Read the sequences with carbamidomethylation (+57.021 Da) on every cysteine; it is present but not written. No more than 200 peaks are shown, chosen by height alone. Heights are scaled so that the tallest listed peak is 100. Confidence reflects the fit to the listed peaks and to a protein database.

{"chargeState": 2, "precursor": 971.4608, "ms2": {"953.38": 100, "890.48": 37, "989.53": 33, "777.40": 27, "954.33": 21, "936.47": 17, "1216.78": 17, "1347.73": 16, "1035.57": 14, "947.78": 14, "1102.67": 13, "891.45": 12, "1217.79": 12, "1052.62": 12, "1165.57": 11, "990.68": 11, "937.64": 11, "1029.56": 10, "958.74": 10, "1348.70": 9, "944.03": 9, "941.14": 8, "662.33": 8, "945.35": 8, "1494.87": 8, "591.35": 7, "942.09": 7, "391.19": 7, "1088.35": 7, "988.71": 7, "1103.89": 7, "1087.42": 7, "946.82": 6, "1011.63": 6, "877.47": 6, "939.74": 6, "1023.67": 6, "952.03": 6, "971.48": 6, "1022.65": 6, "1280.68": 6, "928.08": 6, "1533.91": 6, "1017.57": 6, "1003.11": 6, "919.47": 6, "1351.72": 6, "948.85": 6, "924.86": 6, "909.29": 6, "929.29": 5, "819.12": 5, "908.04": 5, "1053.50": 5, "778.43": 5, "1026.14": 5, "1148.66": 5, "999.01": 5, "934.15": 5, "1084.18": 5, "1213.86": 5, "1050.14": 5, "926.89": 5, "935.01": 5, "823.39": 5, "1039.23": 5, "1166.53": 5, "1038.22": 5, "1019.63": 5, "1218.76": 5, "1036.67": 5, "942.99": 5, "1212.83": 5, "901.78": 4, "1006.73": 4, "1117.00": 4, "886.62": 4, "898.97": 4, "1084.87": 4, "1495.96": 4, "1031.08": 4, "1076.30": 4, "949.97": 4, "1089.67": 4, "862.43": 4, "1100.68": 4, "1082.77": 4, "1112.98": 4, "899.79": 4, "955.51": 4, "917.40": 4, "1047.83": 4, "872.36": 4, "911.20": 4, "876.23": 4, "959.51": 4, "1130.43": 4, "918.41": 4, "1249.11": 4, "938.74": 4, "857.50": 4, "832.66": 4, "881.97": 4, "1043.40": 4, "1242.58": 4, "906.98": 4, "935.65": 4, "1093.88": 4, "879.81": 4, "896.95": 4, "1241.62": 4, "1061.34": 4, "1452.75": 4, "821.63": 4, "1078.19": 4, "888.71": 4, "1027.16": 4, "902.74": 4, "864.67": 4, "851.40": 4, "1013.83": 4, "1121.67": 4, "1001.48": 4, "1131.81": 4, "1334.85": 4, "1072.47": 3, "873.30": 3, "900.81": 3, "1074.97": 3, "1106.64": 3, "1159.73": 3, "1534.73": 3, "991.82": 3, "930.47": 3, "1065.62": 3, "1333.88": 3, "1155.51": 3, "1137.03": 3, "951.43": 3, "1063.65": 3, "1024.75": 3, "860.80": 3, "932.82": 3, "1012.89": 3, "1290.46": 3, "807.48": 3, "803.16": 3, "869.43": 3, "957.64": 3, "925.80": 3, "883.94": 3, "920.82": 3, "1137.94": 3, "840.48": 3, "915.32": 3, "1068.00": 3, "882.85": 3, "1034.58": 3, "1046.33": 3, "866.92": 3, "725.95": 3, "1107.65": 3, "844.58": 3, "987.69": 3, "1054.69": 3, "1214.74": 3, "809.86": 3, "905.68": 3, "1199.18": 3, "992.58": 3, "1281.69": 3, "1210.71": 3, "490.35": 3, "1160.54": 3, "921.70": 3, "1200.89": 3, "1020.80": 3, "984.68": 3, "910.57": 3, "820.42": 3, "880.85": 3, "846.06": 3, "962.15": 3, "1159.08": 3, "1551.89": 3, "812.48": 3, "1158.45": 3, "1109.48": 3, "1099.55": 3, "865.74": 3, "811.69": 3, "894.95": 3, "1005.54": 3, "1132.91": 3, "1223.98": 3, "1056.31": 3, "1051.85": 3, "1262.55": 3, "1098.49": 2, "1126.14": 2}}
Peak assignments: y3 +DEK at 391.19, y4 +V at 490.35, y5 +T at 591.35, y6 +A at 662.33, y7 +D at 777.40, y8 +L at 890.48, y9 +V at 989.53, y10 +L at 1102.67, y11 +N at 1216.78, y12 +M at 1347.73, b8 at 953.38, b9 +V at 1052.62, b10 +L at 1165.57, b11 +D at 1280.68, b12 +A at 1351.72, b13 +T at 1452.75, b7-NH3 at 823.39, b8-NH3 at 936.47, b9-NH3 at 1035.57, y7 isotope at 778.43, y8 isotope at 891.45, b8-NH3 isotope at 937.64, b8 isotope at 954.33, y9 isotope at 990.68, b9-NH3 isotope at 1036.67, b9 isotope at 1053.50, b10 isotope at 1166.53, y11 isotope at 1217.79, b11 isotope at 1281.69, y12 isotope at 1348.70
ID: GFDQFMNLVLDATVDEK 0.99
PTMs: none; Mass error: -6.1 ppm; Intensity explained: 39%; Bonds covered: 10 of 16; Source protein: Small nuclear ribonucleoprotein G (CHLRE_13g566050v5, A8HRS8); Protein positions: 33-49; Measured neutral mass: 1940.907 Da

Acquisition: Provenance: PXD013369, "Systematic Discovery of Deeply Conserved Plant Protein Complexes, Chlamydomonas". Sample organism: Chlamydomonas reinhardtii. Proteins were subjected to digestion with trypsin. Expect fragment mass errors of up to 0.5 m/z.